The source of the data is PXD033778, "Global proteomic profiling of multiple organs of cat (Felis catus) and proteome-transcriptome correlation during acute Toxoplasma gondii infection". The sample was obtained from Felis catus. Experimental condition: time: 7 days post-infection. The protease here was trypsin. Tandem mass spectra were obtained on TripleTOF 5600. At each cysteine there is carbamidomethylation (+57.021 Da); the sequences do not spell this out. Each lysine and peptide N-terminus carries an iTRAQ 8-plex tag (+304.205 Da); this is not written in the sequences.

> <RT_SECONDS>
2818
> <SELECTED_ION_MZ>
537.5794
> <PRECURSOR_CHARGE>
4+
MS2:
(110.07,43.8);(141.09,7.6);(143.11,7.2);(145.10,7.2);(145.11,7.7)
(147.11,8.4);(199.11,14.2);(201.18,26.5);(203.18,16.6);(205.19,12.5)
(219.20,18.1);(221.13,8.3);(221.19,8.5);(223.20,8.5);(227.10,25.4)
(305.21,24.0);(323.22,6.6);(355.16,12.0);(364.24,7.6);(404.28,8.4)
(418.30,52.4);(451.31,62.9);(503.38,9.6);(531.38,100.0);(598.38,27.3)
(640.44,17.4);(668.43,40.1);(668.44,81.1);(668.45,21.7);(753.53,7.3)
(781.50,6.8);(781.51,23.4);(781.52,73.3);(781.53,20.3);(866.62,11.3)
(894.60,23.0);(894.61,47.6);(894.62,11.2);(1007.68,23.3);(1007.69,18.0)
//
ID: LLHLIIPEQSTFK
Probability: 0.99
Modifications: only the fixed ones
Formula: C87[13C]14H167N23[15N]2O25
Calculated mass: 2146.2975 Da
Mass error: -4.2 ppm
Bond coverage: 8 of 12
Protein: SGT1 homolog, MIS12 kinetochore complex assembly cochaperone (SUGT1, A0ABI7YR46)
Residues the ladder does not order: P7-T11
Explained peaks:
110.07	imm(H)
199.11	internal PE-CO
227.10	internal PE
305.21	whole tag
355.16	internal PEQ
418.30	b1
451.31	y1
503.38	a2
531.38	b2
598.38	y2
640.44	a3
668.44	b3
753.53	a4
781.52	b4
866.62	a5
894.61	b5
1007.69	b6